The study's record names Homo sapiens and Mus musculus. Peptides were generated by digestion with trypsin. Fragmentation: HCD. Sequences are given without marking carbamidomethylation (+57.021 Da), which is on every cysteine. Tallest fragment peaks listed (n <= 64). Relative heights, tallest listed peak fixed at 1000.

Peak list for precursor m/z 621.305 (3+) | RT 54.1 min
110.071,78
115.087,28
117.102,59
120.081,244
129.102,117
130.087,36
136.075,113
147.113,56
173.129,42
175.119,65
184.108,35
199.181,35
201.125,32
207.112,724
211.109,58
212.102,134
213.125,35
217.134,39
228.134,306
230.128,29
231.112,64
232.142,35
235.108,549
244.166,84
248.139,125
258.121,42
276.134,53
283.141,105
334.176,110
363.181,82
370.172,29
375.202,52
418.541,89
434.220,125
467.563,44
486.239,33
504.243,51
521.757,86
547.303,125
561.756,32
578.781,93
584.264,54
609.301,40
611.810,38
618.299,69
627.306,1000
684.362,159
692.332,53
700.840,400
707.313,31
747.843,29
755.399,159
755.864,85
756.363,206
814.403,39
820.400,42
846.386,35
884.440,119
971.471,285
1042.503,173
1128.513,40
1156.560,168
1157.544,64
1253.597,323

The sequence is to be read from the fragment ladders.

Precursor record: m/z 621.305 | charge 3+ | neutral mass 1860.893 Da.

We read the y series from the C-terminus, starting from water plus a proton (19.018):
y1 175.119: +156.101 = R
y2 232.142: +57.023 = G
y3 363.181: +131.039 = M
y4 434.220: +71.039 = A
y5 547.303: +113.083 = L/I
y6 684.362: +137.059 = H
y7 755.399: +71.037 = A
y8 884.440: +129.041 = E
y9 971.471: +87.031 = S
y10 1042.503: +71.032 = A
y11 1156.560: +114.057 = N
y12 1253.597: +97.037 = P
Spacing between the final y ion and MH+: 608.30 = a gap (residues unknown)

The b-ion series, read from the N-terminus, with a start of 1.007 (one proton):
b2 235.108: +234.101 = a gap that could be A + Y, or F + S, or H + P
b3 334.176: +99.068 = V
b5 609.301: +275.125 = a gap that could be F + Q, or K + M(+15.99)
b7 820.400: +211.099 = a gap that could be N + P

From these steps alone: <234.101>V<275.125>PNASEAHLAMGR. Read L as L or I.

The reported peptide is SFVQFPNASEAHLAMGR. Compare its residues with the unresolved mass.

- SF: calculated 234.100, observed 234.101
- QF: calculated 275.127, observed 275.125
The whole peptide comes to 1860.894 Da, against 1860.893 measured.

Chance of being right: 99%
Labelled peaks:
imm(H): 110.071
imm(F): 120.081
y1: 175.119
internal-PN-CO: 184.108
a2: 207.112
internal-PN: 212.102
internal-VQ: 228.134
y2: 232.142
b2: 235.108
internal-QF-CO: 248.139
internal-QF: 276.134
internal-PNA: 283.141
b3: 334.176
y3: 363.181
internal-PNAS: 370.172
internal-FVQ: 375.202
y4: 434.220
y9^2: 486.239
y10^2: 521.757
y5: 547.303
y11^2: 578.781
b5: 609.301
y12-H2O^2: 618.299
y12^2: 627.306
y6: 684.362
y13-NH3^2: 692.332
y13^2: 700.840
y7: 755.399
y14-H2O^2: 755.864
y14-NH3^2: 756.363
y15^2: 814.403
b7: 820.400
y8: 884.440
y9: 971.471
y10: 1042.503
y11: 1156.560
y12: 1253.597